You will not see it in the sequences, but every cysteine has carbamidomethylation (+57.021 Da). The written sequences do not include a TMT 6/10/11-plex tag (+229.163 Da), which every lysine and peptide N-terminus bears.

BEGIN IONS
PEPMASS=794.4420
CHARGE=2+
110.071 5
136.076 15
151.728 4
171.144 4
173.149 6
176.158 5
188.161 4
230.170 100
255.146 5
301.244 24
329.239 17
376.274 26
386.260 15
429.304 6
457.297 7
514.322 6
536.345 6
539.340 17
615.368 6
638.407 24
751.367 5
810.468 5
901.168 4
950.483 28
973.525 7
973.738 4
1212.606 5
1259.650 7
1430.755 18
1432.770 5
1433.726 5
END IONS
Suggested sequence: VGAGTYGDVYK (firm)
Theoretical neutral mass: 1586.8710 Da; Error: -1.0 ppm; Intensity explained: 80%; Cleavages seen: 9 of 10; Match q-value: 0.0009; Protein match: Mitogen-activated protein kinase kinase kinase kinase 2 (MAP4K2, Q12851); Location: 22-32; Protein's organism: Homo sapiens; Order not fixed by the main ion series: G7-D8
Peak annotations: 136.076 is immonium Y | 230.170 is tag ion | 301.244 is a1 | 329.239 is b1 | 376.274 is y1 | 386.260 is b2 | 429.304 is a3 | 457.297 is b3 | 514.322 is b4 | 539.340 is y2 | 615.368 is b5 | 638.407 is y3 | 810.468 is y5 | 950.483 is b8 | 973.525 is y6 | 1212.606 is b10 | 1259.650 is y10

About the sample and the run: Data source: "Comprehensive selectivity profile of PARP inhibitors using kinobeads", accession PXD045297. The sample was prepared from Homo sapiens. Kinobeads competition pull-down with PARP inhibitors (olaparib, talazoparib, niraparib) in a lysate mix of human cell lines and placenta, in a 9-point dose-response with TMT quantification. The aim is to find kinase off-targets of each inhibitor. Experimental condition: material: lysate mix of HEK293, K-562, HepG2 cells and placenta; method: kinobeads pull-down, TMT labelled. Protease for the digest: trypsin.